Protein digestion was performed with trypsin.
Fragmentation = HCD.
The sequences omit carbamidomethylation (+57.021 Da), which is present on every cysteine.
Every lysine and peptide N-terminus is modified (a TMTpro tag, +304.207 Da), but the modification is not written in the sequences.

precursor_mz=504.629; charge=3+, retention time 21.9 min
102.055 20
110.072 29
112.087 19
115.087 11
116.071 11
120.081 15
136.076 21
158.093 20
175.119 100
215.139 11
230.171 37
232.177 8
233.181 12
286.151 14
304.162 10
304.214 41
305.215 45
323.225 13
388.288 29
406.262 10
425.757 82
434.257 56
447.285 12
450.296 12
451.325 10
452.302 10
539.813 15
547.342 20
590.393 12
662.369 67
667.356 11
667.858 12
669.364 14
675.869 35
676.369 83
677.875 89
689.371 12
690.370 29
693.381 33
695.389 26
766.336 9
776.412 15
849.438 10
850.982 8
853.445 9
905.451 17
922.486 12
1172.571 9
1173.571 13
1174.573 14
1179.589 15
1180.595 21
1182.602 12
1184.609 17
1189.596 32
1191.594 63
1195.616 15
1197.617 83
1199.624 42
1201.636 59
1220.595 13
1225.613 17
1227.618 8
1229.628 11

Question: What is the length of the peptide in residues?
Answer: The peptide is 7 residues long.

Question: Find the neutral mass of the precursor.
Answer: 1510.865 Da; that is (m/z − 1.00728) times 3.

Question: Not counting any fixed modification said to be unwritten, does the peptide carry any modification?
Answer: No modification to report.

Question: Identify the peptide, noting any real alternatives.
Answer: EIDNEKR
Assignment confidence: 99%

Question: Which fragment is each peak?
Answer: 175.12 -> y1, 304.21 -> y2++, 425.76 -> y4++, 539.81 -> y6++, 434.26 -> b1, 547.34 -> b2, 662.37 -> b3, 776.41 -> b4, 905.45 -> b5, 158.09 -> y1-NH3, 590.39 -> y2-NH3, 406.26 -> a1, 102.06 -> Imm-E, 112.09 -> Imm-R-NH3, 305.22 -> whole tag

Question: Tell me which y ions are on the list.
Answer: y1, y2, y4 and y6.

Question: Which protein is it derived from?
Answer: E3 ubiquitin-protein ligase Itchy homolog (ITCH, Q96J02, Homo sapiens), residues 818 to 824.

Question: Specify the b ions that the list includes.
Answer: b1, b2, b3, b4 and b5.